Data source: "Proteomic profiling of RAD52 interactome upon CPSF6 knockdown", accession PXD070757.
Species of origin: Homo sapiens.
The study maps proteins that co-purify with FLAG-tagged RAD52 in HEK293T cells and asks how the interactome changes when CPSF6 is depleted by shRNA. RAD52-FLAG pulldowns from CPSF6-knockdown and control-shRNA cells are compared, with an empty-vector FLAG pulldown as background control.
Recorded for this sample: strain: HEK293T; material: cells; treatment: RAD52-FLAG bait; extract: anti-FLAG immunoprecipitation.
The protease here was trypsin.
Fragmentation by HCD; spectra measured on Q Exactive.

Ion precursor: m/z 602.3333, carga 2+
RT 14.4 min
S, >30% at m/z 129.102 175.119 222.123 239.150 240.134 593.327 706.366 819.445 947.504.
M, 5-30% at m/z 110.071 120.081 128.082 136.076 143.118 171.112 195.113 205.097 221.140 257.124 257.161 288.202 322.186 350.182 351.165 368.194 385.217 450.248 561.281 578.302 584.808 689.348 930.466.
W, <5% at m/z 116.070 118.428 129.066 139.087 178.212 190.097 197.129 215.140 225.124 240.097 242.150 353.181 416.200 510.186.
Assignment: QKQLQQQFR (prob. 99%)
Modified residues: none
Formula: C52H86N18O15
Theoretical neutral mass: 1202.6520 Da
Intensity explained: 58%
Species: Homo sapiens
Neutral mass: 1202.652 Da
Labelled peaks:
ion	m/z
F immonium	120.081
y_1	175.119
b_2-H2O	239.150
b_2-NH3	240.134
int. QL	242.150
int. QQ	257.124
b_2	257.161
y_2	322.186
b_3-NH3	368.194
b_3	385.217
y_3	450.248
y_4-NH3	561.281
y_4	578.302
parent-H2O 2+	593.327
y_5	706.366
y_6	819.445
y_7-NH3	930.466
y_7	947.504